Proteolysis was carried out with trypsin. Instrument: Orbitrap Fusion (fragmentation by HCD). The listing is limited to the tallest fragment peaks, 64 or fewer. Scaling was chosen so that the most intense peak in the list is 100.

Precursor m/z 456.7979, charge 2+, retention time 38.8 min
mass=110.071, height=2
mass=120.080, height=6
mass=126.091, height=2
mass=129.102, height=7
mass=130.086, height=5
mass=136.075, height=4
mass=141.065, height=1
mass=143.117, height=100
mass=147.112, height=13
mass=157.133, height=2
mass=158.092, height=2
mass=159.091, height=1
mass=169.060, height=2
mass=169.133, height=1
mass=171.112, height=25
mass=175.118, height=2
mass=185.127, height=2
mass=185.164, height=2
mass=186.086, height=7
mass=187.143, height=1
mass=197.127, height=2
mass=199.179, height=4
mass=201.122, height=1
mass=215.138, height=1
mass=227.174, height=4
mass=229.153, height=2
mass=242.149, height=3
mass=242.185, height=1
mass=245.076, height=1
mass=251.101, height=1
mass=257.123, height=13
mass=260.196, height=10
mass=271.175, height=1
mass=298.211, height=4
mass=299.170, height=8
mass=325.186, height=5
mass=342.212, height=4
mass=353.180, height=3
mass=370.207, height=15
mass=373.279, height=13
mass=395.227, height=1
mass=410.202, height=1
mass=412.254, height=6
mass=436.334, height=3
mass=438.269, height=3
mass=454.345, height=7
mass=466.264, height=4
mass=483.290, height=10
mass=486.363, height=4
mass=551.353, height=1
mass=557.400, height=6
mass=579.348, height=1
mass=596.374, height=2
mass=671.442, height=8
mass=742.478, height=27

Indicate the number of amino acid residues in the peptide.
Residue count: 9.

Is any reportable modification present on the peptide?
Negative.

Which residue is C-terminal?
K = lysine.

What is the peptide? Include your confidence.
1. GIANAILIK, probability 0.99

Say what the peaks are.
- 129.102: y1-H2O
- 130.086: y1-NH3
- 143.117: a2
- 147.112: y1
- 157.133: internal IA-CO
- 158.092: internal AN-CO
- 171.112: b2
- 185.127: internal IA
- 186.086: internal AN
- 199.179: internal IL-CO
- 227.174: internal IL
- 242.149: b3
- 242.185: y2-H2O
- 257.123: internal ANA
- 260.196: y2
- 298.211: internal AIL
- 299.170: internal IAN
- 370.207: internal IANA
- 373.279: y3
- 410.202: b5-NH3
- 412.254: internal NAIL
- 486.363: y4
- 557.400: y5
- 671.442: y6
- 742.478: y7

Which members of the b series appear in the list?
b2 and b3.

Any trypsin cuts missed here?
It has none.

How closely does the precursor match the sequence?
That is an error of +0.9 ppm, since the calculated m/z is 456.7975.